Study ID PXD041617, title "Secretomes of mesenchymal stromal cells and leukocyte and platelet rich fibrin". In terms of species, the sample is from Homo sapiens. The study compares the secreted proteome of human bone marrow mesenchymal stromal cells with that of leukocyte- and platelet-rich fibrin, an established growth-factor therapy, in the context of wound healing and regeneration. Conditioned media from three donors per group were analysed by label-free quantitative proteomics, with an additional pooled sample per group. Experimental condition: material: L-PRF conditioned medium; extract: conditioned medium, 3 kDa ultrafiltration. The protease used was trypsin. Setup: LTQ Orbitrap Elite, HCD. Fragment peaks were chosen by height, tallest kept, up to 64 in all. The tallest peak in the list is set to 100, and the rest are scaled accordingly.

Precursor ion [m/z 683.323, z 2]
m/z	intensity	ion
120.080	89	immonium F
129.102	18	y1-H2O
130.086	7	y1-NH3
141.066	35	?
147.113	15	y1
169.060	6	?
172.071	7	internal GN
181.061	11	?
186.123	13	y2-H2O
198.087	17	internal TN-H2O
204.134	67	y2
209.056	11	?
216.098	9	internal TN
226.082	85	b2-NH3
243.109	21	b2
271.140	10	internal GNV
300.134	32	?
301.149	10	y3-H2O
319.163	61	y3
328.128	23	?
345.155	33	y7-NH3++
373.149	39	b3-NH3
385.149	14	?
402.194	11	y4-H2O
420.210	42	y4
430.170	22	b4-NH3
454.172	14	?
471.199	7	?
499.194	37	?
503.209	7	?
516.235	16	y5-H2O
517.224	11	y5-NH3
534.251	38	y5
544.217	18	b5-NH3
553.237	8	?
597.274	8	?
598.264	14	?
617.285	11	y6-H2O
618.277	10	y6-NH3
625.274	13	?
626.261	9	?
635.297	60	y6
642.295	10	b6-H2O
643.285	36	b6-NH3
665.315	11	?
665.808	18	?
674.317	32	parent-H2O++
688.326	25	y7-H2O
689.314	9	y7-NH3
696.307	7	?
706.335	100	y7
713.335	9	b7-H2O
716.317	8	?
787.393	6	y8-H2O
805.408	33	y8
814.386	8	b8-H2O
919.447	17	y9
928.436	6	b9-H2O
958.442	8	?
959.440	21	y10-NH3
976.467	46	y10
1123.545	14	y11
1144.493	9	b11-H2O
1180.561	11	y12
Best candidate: [Carbamidomethyl]-QGFGNVATNTDGK
Probability: 35%